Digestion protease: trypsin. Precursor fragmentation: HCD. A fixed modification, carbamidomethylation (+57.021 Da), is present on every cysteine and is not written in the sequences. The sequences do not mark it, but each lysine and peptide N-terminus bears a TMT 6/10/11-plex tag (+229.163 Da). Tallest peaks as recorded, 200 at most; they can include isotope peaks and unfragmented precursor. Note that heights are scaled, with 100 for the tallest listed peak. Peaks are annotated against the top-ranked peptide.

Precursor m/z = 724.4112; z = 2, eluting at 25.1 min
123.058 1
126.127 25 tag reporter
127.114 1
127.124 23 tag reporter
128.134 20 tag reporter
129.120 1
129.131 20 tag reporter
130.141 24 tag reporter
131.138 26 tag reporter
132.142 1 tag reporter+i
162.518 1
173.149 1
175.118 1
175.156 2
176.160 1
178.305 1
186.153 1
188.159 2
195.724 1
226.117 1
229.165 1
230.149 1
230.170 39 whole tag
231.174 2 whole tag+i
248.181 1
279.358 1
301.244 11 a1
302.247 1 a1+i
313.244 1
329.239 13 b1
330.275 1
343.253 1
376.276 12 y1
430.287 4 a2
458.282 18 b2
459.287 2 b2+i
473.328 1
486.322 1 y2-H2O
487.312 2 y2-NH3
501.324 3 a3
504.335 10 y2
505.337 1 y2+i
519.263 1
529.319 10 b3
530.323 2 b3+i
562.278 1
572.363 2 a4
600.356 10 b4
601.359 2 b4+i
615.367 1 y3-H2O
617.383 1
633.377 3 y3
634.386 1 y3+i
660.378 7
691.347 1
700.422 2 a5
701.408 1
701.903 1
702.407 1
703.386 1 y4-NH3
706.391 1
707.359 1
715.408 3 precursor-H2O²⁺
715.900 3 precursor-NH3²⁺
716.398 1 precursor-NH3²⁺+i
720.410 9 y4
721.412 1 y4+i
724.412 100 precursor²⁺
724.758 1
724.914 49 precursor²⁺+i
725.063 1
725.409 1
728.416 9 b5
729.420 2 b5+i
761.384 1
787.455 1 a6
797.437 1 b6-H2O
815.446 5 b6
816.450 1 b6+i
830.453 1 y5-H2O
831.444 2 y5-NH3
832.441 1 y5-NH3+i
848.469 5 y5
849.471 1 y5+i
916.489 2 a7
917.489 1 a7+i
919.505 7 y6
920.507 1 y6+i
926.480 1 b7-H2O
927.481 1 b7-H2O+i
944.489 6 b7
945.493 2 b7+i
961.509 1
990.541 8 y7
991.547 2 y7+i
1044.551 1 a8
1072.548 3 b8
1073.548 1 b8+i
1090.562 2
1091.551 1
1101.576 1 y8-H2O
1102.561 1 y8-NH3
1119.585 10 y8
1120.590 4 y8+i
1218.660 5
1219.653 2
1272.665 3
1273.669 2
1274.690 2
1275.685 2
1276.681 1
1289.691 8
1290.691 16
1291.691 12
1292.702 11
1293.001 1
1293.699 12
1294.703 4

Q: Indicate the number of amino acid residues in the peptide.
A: Number of residues: 9.

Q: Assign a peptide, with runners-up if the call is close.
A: VEAAQSEQK (99%)

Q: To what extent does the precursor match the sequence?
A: Calculated m/z 724.4115 implies an error of -0.4 ppm.

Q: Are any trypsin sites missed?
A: No missed sites.

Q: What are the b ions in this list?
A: b1, b2, b3, b4, b5, b6, b7 and b8.

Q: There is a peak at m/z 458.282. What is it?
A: The peak at m/z 458.282 comes from b2, that is, the first 2 residues (VE), charge 1+.